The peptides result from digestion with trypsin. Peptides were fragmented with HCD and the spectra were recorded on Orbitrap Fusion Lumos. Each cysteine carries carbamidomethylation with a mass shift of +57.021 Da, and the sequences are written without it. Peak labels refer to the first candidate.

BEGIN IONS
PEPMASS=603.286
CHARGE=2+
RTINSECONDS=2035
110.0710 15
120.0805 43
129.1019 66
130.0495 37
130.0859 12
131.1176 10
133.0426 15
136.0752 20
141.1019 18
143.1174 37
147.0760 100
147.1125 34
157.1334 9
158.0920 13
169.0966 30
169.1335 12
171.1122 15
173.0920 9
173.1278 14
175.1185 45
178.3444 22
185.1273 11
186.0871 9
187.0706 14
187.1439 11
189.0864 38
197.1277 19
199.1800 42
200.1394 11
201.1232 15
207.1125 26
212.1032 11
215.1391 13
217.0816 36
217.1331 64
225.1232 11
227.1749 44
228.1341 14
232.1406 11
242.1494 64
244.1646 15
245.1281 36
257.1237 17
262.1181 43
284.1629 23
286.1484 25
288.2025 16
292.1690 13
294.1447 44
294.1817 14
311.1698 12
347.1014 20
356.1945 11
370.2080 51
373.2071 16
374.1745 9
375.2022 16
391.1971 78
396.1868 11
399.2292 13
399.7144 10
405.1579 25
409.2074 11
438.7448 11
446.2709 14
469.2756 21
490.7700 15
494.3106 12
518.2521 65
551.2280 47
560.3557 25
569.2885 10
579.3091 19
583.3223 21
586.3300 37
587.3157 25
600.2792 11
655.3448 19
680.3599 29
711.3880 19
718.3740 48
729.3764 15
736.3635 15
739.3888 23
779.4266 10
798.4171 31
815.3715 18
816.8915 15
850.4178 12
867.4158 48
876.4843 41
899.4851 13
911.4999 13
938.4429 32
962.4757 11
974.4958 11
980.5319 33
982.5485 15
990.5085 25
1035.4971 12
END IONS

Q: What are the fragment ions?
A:
- 120.0805: F immonium
- 130.0495: y1-NH3
- 133.0426: C(cam) immonium
- 147.0760: y1
- 225.1232: b2-NH3
- 242.1494: b2
- 294.1447: y2
- 347.1014: internal-GEC
- 356.1945: internal-QQV
- 370.2080: b3
- 374.1745: y3-NH3
- 391.1971: y3
- 405.1579: internal-CPF
- 469.2756: b4
- 551.2280: y4
- 655.3448: b6
- 815.3715: b7

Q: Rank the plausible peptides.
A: IQQVGECPFQ - 0.99

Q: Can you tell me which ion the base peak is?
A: The ion at m/z 147.0760 is y1, corresponding to the last residue (Q), charge 1+.

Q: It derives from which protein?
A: 2S seed storage protein 2 (AT2S2, P15458), residues 152 to 161; number of other genes with the same peptide: 2.

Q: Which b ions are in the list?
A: b2, b3, b4, b6 and b7.